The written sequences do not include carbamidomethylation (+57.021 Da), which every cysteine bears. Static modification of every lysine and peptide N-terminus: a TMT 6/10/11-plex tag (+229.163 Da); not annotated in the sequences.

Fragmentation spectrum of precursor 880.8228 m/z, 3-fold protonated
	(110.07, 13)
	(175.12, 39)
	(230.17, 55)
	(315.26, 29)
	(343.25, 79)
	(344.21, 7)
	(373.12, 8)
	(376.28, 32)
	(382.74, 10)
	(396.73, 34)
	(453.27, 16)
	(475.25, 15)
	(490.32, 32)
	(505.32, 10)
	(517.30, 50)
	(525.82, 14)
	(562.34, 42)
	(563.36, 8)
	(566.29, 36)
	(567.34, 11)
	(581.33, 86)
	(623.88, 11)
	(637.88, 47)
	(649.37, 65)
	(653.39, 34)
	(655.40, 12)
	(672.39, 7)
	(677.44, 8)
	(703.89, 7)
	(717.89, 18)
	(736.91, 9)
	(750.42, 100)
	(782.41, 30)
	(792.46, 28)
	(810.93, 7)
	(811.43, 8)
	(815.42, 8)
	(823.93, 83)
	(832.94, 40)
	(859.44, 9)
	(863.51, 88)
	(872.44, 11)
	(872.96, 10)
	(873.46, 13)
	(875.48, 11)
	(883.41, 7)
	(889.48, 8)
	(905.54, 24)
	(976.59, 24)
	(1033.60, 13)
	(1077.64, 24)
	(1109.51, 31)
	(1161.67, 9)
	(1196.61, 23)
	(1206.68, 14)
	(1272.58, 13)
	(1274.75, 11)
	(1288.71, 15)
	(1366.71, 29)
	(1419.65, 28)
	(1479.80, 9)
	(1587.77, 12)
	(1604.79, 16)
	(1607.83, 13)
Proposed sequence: IPQSHIQQICETILTSGEK (99%)
Modified residues: only the fixed ones | Mass error: +4.1 ppm | Matched intensity: 69% | Bonds covered: 16 of 18 | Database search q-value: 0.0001 | Observed mass: 2639.447 Da | Stretches of unproven order: P2-S4
Peak labels:
mz,ion
110.07,imm H
230.17,cleaved tag
315.26,a1
343.25,b1
376.28,y1
396.73,b5 2+
453.27,b6 2+
505.32,y2
517.30,b7 2+
562.34,y3
581.33,b8 2+
637.88,b9 2+
649.37,y4
655.40,b4
717.89,b10 2+
750.42,y5
782.41,b11 2+
792.46,b5
823.93,b12-H2O 2+
832.94,b12 2+
863.51,y6
889.48,b13 2+
905.54,b6
976.59,y7
1033.60,b7
1077.64,y8
1206.68,y9
1274.75,b9
1366.71,y10
1479.80,y11

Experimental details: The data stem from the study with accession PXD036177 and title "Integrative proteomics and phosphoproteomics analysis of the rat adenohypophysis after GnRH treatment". Material from Rattus norvegicus was analysed. Recorded for this sample: material: adenohypophysis; multiplexed conditions: negative control and GnRH (gonadorelin) treated. Protease: trypsin. Note that the data were acquired on Q Exactive HF with HCD fragmentation.